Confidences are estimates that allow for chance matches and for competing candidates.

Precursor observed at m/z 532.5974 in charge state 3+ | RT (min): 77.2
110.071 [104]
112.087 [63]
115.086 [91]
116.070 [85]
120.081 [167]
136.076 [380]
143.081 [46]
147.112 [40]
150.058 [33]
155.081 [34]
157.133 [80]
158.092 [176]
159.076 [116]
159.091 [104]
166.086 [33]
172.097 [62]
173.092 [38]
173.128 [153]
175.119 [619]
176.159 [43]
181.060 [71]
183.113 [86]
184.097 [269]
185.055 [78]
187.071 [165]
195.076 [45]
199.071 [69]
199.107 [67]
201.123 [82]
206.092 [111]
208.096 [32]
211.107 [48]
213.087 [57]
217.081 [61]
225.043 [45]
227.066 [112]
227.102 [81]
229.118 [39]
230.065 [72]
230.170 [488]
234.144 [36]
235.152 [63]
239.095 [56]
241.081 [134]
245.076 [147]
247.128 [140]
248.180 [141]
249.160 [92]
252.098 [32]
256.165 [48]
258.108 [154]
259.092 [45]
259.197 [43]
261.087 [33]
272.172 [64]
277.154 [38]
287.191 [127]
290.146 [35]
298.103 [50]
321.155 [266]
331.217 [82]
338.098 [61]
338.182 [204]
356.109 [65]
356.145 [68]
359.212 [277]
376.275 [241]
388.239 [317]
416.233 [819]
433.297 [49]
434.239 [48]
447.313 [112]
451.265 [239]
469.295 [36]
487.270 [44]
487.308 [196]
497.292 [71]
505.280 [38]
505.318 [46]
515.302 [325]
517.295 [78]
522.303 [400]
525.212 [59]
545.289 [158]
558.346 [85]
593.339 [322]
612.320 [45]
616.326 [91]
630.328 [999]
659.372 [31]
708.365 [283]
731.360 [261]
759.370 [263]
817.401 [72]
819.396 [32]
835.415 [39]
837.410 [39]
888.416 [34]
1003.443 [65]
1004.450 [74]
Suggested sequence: (tmt)-GEVDEEDAALYR 0.99
Modified residues: a TMT 6/10/11-plex tag on the N-terminus
Calculated monoisotopic mass: 1594.7678 Da
Precursor error: +1.6 ppm
Source protein: Chaperone Ric-8A (RIC8A, Q9NPQ8)
Protein's organism: Homo sapiens
Stretches of unproven order: none
Peak assignments: b4 = 630.328, b2 = 416.233, y1 = 175.119, whole tag = 230.170, y4 = 522.303, imm Y = 136.076, b3 = 515.302, y5 = 593.339, a2 = 388.239, y6 = 708.365, y2-NH3 = 321.155, b5 = 759.370, y3 = 451.265, y2 = 338.182, a3 = 487.308, y1-NH3 = 158.092, int(DA) = 187.071, int(DAA) = 258.108, int(DE) = 245.076, int(EE-H2O) = 241.081, b1 = 287.191, int(DA-CO) = 159.076, int(DE-H2O) = 227.066, int(LY-CO) = 249.160, int(AA-CO) = 115.086, int(EV-CO) = 201.123, b7+i = 1004.450, b3-H2O = 497.292, b7 = 1003.443, imm R-NH3 = 112.087, int(DE-CO) = 217.081, int(AAL) = 256.165, y3-NH3 = 434.239, int(EV-H2O) = 211.107, int(AA) = 143.081, int(EE) = 259.092, b4-H2O = 612.320, a1 = 259.197, y7 = 837.410, int(EV) = 229.118, y4-NH3 = 505.280, int(LY) = 277.154, b6 = 888.416, y7-H2O = 819.396

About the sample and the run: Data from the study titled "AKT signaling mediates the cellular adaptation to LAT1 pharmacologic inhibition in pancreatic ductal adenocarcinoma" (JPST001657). Source organism: Homo sapiens. Sample details: strain: MIA PaCa-2; material: cells. Protein cleavage by trypsin. MS used: Q Exactive.